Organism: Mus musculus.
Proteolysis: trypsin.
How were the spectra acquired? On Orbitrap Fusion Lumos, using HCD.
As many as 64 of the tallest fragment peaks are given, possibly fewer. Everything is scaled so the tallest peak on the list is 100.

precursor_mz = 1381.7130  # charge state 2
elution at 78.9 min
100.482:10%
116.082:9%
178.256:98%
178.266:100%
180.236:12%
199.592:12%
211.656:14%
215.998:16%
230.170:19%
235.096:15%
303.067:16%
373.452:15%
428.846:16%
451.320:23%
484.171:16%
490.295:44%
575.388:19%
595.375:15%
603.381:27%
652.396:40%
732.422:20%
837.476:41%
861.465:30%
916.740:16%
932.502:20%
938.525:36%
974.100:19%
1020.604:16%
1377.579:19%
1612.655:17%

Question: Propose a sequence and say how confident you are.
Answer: [TMTpro]-GQIEEAGWSYVGGWTGQGGSK[TMTpro]
Probability correct: 99%
Not ruled out: none close

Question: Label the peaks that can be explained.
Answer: y1 = 451.320, b2 = 490.295, a3 = 575.388, y3 = 595.375, b3 = 603.381, y4 = 652.396, b4 = 732.422, y6 = 837.476, b5 = 861.465, b6 = 932.502, y7 = 938.525

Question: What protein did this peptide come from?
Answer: ATP-dependent 6-phosphofructokinase, muscle type (Pfkm, P47857), residues 446 to 466.

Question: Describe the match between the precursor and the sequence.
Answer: Against the calculated m/z of 1381.7051, the error is +5.7 ppm.